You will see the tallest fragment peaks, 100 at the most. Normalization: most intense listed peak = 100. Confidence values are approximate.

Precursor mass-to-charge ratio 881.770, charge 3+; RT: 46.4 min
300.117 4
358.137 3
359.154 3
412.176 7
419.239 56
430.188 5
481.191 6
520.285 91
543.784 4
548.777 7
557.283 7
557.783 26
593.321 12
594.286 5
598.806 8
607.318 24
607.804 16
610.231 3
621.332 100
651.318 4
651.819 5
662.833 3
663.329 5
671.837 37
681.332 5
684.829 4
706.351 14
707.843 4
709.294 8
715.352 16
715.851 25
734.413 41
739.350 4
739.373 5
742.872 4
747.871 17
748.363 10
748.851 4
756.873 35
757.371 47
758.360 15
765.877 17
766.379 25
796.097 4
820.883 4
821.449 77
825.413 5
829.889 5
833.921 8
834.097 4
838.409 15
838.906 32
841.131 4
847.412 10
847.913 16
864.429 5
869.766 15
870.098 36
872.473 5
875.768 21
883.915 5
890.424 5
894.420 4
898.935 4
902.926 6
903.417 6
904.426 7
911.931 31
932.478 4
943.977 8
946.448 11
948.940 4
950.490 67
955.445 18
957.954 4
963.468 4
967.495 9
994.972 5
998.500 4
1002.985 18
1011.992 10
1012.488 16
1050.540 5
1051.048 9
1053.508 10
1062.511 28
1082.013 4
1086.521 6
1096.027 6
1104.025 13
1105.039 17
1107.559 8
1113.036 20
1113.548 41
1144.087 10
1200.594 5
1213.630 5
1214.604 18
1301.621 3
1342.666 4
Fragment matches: 419.239 (y3), 520.285 (y4), 621.332 (y5), 734.413 (y6), 821.449 (y7), 950.490 (y8), 1113.548 (y9), 557.283 (y9^2), 1214.604 (y10), 607.804 (y10^2), 1301.621 (y11), 651.318 (y11^2), 715.851 (y12^2), 838.906 (y14^2), 943.977 (y16^2), 1050.540 (y18^2), 1107.559 (y19^2), 1200.594 (y21^2), 359.154 (b4), 430.188 (b5), 967.495 (b10), 557.783 (b11^2), 1213.630 (b12), 607.318 (b12^2), 1342.666 (b13), 671.837 (b13^2), 715.352 (b14^2), 765.877 (b15^2), 847.412 (b16^2), 911.931 (b17^2), 955.445 (b18^2), 1011.992 (b19^2), 1062.511 (b20^2), 1113.036 (b21^2), 932.478 (y8-18), 412.176 (b5-18), 739.350 (b8-18), 548.777 (b11-18^2), 598.806 (b12-17^2), 662.833 (b13-18^2), 663.329 (b13-17^2), 706.351 (b14-18^2), 756.873 (b15-18^2), 838.409 (b16-18^2), 902.926 (b17-18^2), 903.417 (b17-17^2), 946.448 (b18-18^2), 1002.985 (b19-18^2), 1053.508 (b20-18^2), 1104.025 (b21-18^2), 875.768 (precursor-18^3), 358.137 (internal DANG), 481.191 (internal ESTY), 651.819 (y11^2 13C), 757.371 (b15-18^2 13C), 766.379 (b15^2 13C), 847.913 (b16^2 13C), 1012.488 (b19^2 13C), 1051.048 (y18^2 13C)
Possible sequences:
1. GSVDANGRPLFVESTYESLTTPFR, probability 99%
Mods: none
Backbone bonds with an ion: 17 of 23
Protein's organism: Mycobacterium phage

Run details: The analysed material came from Mycobacterium phage Bxb1. Highly purified mycobacteriophage Bxb1 particles were digested to identify the proteins associated with the phage particle. A single run of purified phage particles was analysed. Sample details: material: purified phage particles; extract: SDS lysate, S-trap tryptic digest. Digestion enzyme: trypsin. Spectrometer: timsTOF Pro 2.